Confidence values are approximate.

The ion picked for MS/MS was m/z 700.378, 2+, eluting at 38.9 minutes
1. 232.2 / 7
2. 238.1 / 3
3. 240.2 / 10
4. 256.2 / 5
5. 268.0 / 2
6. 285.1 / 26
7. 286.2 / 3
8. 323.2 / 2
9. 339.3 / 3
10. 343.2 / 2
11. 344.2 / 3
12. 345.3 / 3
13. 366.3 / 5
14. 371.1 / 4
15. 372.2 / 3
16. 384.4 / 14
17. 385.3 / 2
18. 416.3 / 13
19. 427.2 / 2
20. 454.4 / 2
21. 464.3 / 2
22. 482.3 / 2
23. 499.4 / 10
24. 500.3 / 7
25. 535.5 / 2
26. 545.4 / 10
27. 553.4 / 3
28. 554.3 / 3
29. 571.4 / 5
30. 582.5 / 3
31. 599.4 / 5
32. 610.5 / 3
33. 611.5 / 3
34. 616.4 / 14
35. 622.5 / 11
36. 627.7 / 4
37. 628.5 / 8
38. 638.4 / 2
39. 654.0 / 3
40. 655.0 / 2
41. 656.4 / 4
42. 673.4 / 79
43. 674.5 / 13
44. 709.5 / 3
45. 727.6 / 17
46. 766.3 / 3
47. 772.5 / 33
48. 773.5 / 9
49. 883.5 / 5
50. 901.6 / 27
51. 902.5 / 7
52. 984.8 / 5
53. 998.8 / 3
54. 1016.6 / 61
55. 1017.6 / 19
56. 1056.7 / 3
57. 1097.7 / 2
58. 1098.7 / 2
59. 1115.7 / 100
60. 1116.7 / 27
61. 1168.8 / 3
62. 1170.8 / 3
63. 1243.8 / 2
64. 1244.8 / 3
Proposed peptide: (cam)-VKVDEVGAEALGR - leaning; or VK(cam)VDEVGAEALGR - doubtful
Measured neutral mass: 1398.741 Da
Labelled peaks for the first candidate: 1115.7 [y11], 673.4 [y7], 1016.6 [y10], 772.5 [y8], 1116.7 [y11 M+1], 901.6 [y9], 285.1 [b2], 1017.6 [y10 M+1], 727.6 [b6], 616.4 [y6], 384.4 [b3], 416.3 [y4], 674.5 [y7 M+1], 622.5 [y12^2], 499.4 [b4], 545.4 [y5], 773.5 [y8 M+1], 628.5 [b5], 232.2 [y2], 902.5 [y9 M+1], 366.3 [b3-H2O], 599.4 [y6-NH3], 883.5 [y9-H2O], 656.4 [y7-NH3], 610.5 [b5-H2O], 1168.8 [b11], 709.5 [b6-H2O], 345.3 [y3], 482.3 [b4-NH3], 1097.7 [y11-H2O], 385.3 [b3 M+1], 1243.8 [y12]

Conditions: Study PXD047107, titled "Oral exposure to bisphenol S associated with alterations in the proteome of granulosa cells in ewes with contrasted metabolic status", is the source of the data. Organism(s): Ovis aries. The sample: strain: Ile-de-France; material: granulosa cells from preovulatory follicles; fraction: gel band 3. Enzymatic digestion was performed using trypsin. The mass spectrometer was LTQ Orbitrap Velos. MS2 resolution: low (0.5 m/z tolerance).